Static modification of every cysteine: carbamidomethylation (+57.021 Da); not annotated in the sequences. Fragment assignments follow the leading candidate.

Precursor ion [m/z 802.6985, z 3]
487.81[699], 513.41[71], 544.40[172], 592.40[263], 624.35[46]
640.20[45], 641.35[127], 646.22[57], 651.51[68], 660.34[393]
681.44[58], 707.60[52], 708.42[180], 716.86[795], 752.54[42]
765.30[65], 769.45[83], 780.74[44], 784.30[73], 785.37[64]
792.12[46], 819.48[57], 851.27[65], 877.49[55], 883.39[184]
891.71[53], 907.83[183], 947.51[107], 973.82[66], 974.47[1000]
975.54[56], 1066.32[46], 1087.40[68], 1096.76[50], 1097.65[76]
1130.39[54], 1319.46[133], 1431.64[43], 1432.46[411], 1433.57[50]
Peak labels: 592.40 = y5; 877.49 = y8 +GDL; 974.47 = y9 +P; 487.81 = y9²⁺; 1087.40 = y10 +L; 544.40 = y10²⁺; 819.48 = y15²⁺; 883.39 = y17²⁺ +GA; 513.41 = b5; 641.35 = b6 +Q; 769.45 = b8 +GA; 1319.46 = b13; 660.34 = b13²⁺; 1432.46 = b14 +L; 716.86 = b14²⁺; 765.30 = b15²⁺ +P; 851.27 = b17²⁺ +GD; 907.83 = b18²⁺ +L; 624.35 = b6-NH3; 651.51 = b13-H2O²⁺; 947.51 = y18²⁺ or b19-H2O²⁺; 975.54 = y9 13C; 1433.57 = b14 13C
Likeliest peptide: GQNNVQGACDM[+15.9949]GALPGDLPGYQK - probable
Molecular formula: C99H156N30O36S2; Monoisotopic mass: 2405.0740 Da; Bonds covered: 8 of 22; Protein match: Formate dehydrogenase subunit alpha (fdhF, A0A1F2PKE7); Residues: 543-565

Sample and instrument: Species listed for the study: Acetobacterium wieringae and Anaerotignum neopropionicum DSM 3847. The study asks how a synthetic co-culture of the carboxydotrophic acetogen Acetobacterium wieringae strain JM and the propionigenic Anaerotignum neopropionicum converts carbon monoxide into propionate. Co-cultures grown on CO with acetate were sampled for proteomics at the acetogenic phase (day 4) and at later propionigenic phases (days 11 and 15); gel lanes were cut into slices and measured separately. Experimental condition: strain: Acetobacterium wieringae strain JM + Anaerotignum neopropionicum DSM 3847; material: cell pellet; treatment: carbon monoxide with 20 mM acetate; medium: basal medium with 1 mM formate, 0.1 g/L yeast extract, 20 mM acetate, CO/N2/CO2 (50:30:20) headspace; time: day 4; extract: SDS lysate, in-gel trypsin digest; fraction: gel slice 1. The enzyme used for digestion was trypsin. The instrument was LTQ Orbitrap, and the fragmentation method was CID. Expect fragment mass errors of up to 0.5 m/z.